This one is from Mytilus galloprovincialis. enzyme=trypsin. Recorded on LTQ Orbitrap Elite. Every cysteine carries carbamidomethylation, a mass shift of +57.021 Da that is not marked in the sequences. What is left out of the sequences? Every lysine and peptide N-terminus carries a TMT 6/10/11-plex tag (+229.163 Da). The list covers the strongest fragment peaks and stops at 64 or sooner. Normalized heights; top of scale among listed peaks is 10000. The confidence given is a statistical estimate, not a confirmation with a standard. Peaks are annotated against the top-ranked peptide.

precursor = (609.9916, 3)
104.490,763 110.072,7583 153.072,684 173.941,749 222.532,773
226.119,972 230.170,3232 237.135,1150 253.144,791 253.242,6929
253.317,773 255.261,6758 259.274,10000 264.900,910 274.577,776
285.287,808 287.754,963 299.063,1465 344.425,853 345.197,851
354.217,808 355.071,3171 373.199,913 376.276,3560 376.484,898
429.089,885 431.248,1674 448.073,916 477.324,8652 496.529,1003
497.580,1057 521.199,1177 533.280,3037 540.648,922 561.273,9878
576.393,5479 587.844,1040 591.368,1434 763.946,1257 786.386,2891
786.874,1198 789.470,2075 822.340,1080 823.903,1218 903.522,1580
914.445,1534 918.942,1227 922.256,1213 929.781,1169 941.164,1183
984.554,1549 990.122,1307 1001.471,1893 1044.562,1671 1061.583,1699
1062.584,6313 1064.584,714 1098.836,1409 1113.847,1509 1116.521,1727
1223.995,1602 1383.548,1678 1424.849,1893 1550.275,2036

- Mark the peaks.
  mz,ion
110.07,immonium H
230.17,whole tag
345.20,b1
376.28,y1
477.32,y2
533.28,a3
561.27,b3
576.39,y3
786.39,b5
914.45,b6
1001.47,b7

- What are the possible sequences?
  DSEPQQSNHVTK
Conf.: near certain, 99%
Runners-up: none found

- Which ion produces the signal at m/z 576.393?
  The signal at m/z 576.393 is annotated y3: the last 3 residues (VTK), charge 1+.

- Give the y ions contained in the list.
  y1, y2 and y3.